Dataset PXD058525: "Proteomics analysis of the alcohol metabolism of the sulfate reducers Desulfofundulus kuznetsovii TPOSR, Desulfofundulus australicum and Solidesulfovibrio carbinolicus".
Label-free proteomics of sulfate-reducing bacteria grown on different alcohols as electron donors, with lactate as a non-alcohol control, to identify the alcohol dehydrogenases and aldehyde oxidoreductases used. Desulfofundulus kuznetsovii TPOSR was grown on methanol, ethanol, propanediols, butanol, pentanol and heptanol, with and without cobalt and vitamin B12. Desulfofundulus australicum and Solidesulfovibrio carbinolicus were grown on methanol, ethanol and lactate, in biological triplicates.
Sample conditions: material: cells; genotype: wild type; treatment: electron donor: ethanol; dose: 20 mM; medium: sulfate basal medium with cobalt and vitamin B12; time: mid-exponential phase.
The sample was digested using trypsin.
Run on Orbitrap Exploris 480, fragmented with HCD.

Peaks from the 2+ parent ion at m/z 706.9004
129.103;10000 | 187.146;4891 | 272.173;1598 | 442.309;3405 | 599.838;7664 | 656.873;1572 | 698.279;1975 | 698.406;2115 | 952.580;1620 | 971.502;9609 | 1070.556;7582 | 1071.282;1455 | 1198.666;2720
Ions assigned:
187.146,a2
272.173,y2
442.309,b4
599.838,y10++
971.502,y8
1070.556,y9
1198.666,y10
Peptide call: TLKVNEAQEKPR, probability 90%
Molecular formula: C60H105N19O20
Monoisotopic mass: 1411.7783 Da
Precursor mass error: +5.6 ppm
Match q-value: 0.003
Measured neutral mass: 1411.786 Da
Order taken from the database: T1-L2, N5-K10, P11-R12